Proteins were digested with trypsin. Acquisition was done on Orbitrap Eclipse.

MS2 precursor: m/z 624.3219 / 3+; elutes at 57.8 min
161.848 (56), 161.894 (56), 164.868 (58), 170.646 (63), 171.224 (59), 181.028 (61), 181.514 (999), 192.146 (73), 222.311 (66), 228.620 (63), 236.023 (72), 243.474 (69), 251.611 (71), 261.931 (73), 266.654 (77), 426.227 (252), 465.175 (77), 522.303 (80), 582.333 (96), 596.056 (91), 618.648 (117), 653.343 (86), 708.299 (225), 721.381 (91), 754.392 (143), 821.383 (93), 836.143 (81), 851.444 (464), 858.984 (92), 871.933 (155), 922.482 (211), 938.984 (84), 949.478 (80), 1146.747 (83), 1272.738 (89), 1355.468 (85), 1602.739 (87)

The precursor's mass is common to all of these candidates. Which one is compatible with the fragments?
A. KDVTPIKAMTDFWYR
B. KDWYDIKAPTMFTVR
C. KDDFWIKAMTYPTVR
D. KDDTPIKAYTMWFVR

It is B, KDWYDIKAPTMFTVR.

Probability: 99%
Annotation: 426.227 y7²⁺ | 465.175 DWY internal | 522.303 y4 | 582.333 y10²⁺ | 618.648 prec-NH3³⁺ | 653.343 y5 | 708.299 b5 | 721.381 y12²⁺ | 754.392 y6 | 821.383 b6 | 851.444 y7 | 871.933 y14²⁺ | 922.482 y8 | 949.478 b7